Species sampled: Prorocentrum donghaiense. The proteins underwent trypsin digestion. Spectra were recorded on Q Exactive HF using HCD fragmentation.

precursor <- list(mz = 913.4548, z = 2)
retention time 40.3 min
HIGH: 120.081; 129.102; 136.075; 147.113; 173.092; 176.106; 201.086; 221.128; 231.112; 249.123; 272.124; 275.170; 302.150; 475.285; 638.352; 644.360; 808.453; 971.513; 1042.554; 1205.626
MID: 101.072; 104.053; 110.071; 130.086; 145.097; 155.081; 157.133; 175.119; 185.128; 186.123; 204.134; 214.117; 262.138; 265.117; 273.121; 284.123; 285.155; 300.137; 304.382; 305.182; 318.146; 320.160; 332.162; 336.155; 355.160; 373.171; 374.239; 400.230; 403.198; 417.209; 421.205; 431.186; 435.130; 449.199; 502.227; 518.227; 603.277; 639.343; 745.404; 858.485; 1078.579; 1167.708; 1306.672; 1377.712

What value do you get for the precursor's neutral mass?
A neutral mass of 1824.895 Da follows from (m/z − 1.00728) × 2.

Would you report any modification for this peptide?
The answer is no.

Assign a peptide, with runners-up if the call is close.
FTAEATYAYGIYTVGAK
Confidence: high, 99%

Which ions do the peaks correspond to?
imm(F)	120.081
y1-H2O	129.102
y1-NH3	130.086
imm(Y)	136.075
internal TA-CO	145.097
y1	147.113
internal TA-H2O	155.081
internal TA	173.092
internal AE	201.086
a2	221.128
b2-H2O	231.112
b2	249.123
internal TY	265.117
internal AEA	272.124
y3	275.170
b3-H2O	302.150
internal ATY-H2O	318.146
b3	320.160
internal ATY	336.155
internal TAEA	373.171
y4	374.239
a4	421.205
b4-H2O	431.186
b4	449.199
y5	475.285
b5-H2O	502.227
b6-H2O	603.277
y6	638.352
y8	808.453
y9	971.513
y10	1042.554
y11	1205.626
y12	1306.672
y13	1377.712